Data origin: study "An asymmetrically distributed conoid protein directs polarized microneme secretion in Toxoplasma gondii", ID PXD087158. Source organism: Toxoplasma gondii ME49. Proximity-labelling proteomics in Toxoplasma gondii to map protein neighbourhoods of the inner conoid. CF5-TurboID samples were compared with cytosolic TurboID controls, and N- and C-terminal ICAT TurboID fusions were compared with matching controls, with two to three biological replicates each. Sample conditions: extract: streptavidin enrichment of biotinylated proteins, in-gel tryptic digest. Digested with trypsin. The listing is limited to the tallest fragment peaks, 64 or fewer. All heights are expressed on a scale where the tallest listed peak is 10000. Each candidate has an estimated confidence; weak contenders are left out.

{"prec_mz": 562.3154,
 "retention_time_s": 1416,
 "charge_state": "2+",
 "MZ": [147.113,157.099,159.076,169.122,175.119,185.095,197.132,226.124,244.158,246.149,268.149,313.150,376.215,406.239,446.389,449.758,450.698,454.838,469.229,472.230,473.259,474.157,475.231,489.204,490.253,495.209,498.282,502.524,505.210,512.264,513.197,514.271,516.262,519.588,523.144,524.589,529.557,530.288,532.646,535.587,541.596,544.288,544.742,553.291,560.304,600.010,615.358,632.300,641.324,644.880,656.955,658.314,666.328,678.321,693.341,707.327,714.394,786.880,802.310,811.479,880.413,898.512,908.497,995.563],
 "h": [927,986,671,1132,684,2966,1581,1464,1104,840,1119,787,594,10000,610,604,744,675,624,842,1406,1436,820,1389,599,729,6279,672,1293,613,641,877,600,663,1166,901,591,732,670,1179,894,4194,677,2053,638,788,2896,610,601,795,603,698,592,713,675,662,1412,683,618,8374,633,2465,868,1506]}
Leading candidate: GAPSPVAAGVAAR
Chance of being right: 90%
Calculated mass: 1122.6146 Da | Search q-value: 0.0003 | Protein: NAD/NADP octopine/nopaline dehydrogenase, alpha-helical domain-containing protein (TGME49_290200, A0A125YGZ5) | Residues: 2-14 | Protein's organism: Toxoplasma gondii | Precursor neutral mass: 1122.616 Da | Order not shown by the fragments: G1-A2, P5-V6, A7-A12
Identified fragments: y1 at 175.119; y7 at 615.358; y9 at 811.479; y9^2 at 406.239; y10 at 898.512; y10^2 at 449.758; y11 at 995.563; y11^2 at 498.282; b4 at 313.150